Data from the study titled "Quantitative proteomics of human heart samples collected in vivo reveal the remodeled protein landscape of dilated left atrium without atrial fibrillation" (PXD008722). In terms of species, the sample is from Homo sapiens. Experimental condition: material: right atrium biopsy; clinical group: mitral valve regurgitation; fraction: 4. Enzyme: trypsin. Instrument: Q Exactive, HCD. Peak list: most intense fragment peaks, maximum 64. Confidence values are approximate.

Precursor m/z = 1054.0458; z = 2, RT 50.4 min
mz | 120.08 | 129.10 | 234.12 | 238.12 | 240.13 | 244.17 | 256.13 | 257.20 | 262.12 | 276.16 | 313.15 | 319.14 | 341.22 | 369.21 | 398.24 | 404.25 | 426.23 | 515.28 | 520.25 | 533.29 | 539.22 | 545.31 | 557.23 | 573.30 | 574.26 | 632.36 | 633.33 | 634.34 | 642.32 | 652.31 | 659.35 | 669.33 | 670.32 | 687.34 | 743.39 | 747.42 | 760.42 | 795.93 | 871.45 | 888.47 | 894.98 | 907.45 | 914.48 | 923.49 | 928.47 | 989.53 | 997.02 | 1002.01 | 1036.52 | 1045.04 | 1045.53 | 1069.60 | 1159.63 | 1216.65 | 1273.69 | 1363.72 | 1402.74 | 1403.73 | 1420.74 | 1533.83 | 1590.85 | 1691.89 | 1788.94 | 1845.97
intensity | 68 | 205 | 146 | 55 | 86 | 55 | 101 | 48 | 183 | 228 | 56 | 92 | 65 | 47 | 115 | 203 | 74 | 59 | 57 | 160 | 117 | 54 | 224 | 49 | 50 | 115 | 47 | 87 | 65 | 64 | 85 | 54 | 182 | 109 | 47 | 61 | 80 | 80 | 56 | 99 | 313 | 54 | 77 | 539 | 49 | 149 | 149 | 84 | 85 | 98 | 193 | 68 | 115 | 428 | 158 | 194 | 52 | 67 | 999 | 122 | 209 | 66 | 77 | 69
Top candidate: NFGPTGIGFGGLTQQVEKKE
Confidence: 99%
Mass error: +1.2 ppm | Protein match: Cysteine and glycine-rich protein 3 (CSRP3, P50461) | Position in protein: 175-194 | Organism: Homo sapiens | Measured neutral mass: 2106.077 Da
Peak labels:
120.08: immonium F
234.12: a2
238.12: internal GPT-H2O
256.13: internal GPT
257.20: internal KK
262.12: b2
276.16: y2
313.15: internal GPTG
319.14: b3
369.21: internal PTGI
404.25: y3
426.23: internal PTGIG
515.28: y4-H2O
533.29: y4
557.23: b6-NH3
573.30: internal PTGIGF
574.26: b6
632.36: y5
659.35: a7
669.33: b7-H2O
670.32: b7-NH3
687.34: b7
743.39: y6-NH3
760.42: y6
795.93: y15 2+
871.45: y7-NH3
888.47: y7
894.98: y17 2+
914.48: y18-H2O 2+
923.49: y18 2+
989.53: y8
997.02: y19 2+
1045.04: p-H2O 2+
1045.53: p-NH3 2+
1159.63: y10
1216.65: y11
1363.72: y12
1402.74: y13-H2O
1403.73: y13-NH3
1420.74: y13
1533.83: y14
1590.85: y15
1691.89: y16
1788.94: y17
1845.97: y18